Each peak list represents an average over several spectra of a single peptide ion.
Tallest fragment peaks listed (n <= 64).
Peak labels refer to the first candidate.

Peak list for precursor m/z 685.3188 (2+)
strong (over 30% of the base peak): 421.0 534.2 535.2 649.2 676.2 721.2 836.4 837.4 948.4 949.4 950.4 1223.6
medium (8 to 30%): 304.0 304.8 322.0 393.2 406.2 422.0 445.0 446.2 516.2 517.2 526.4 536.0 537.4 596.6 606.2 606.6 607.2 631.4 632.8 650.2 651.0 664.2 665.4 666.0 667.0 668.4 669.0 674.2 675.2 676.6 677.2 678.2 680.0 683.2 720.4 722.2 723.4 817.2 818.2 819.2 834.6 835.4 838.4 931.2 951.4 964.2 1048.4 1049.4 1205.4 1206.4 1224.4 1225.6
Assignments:
mz,ion
406.2,y3
535.2,y4
664.2,y5
721.2,y6
836.4,y7
949.4,y8
1048.4,y9
606.2,y10++
322.0,b3
421.0,b4
534.2,b5
649.2,b6
835.4,b8
964.2,b9
1223.6,b11
304.0,b3-H2O
516.2,b5-H2O
631.4,b6-H2O
1205.4,b11-H2O
393.2,a4
676.2,precursor-H2O++
422.0,b4 isotope
650.2,b6 isotope
722.2,y6 isotope
837.4,y7 isotope
950.4,y8 isotope
1049.4,y9 isotope
1206.4,b11-H2O isotope
1224.4,b11 isotope
Proposed peptide: ASYVIDGEEC[Carbamidomethyl]VK - near certain, 99%
Matched intensity: 60%; Backbone bonds with an ion: 9 of 11

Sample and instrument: Source species: Danio rerio. The experiment used CID for fragmentation. Low-resolution MS/MS; allow 0.5 m/z on fragment masses.